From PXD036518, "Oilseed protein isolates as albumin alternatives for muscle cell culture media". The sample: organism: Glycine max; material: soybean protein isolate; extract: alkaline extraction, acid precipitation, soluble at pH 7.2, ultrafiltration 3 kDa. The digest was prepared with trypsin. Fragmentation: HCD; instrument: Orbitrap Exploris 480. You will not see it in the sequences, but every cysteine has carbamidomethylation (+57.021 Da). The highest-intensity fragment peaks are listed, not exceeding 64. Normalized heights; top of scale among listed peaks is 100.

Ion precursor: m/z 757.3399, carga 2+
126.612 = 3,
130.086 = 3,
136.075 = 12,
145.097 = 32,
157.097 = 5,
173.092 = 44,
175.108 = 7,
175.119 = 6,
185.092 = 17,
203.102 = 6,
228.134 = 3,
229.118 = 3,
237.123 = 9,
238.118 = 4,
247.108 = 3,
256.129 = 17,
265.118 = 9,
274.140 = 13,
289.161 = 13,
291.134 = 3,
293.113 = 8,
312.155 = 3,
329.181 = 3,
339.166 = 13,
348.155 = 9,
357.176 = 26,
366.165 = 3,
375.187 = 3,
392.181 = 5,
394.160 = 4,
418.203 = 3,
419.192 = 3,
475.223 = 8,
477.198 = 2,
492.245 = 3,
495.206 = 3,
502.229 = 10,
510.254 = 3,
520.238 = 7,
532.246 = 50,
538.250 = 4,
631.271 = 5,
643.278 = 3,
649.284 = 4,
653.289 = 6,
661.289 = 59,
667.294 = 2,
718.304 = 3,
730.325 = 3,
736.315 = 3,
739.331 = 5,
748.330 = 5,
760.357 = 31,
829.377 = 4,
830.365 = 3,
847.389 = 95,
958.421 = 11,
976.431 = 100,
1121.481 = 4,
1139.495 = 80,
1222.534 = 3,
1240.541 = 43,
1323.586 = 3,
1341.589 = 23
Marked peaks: 175.119: y1 | 289.161: y2 | 418.203: y3 | 475.223: y4 | 532.246: y5 | 661.289: y6 | 760.357: y7 | 847.389: y8 | 976.431: y9 | 1139.495: y10 | 1240.541: y11 | 1341.589: y12 | 173.092: b2 | 274.140: b3 | 375.187: b4 | 538.250: b5 | 667.294: b6 | 643.278: y6-H2O | 829.377: y8-H2O | 830.365: y8-NH3 | 958.421: y9-H2O | 1121.481: y10-H2O | 1222.534: y11-H2O | 1323.586: y12-H2O | 256.129: b3-H2O | 357.176: b4-H2O | 520.238: b5-H2O | 649.284: b6-H2O | 736.315: b7-H2O | 145.097: a2 | 510.254: a5 | 748.330: precursor-H2O^2 | 175.108: internal TT-CO | 185.092: internal TT-H2O | 203.102: internal TT | 229.118: internal VE | 237.123: internal TY-CO | 247.108: internal TY-H2O | 265.118: internal TY | 293.113: internal YE | 348.155: internal TTY-H2O | 366.165: internal TTY | 394.160: internal TYE | 495.206: internal TTYE | 136.075: imm Y
Interpretation: TATTYESVEGGENR
Confidence: 99%
Chemical formula: C61H96N18O27
Theoretical neutral mass: 1512.6692 Da
Intensity explained: 91%
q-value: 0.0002
Order not shown by the fragments: T1-A2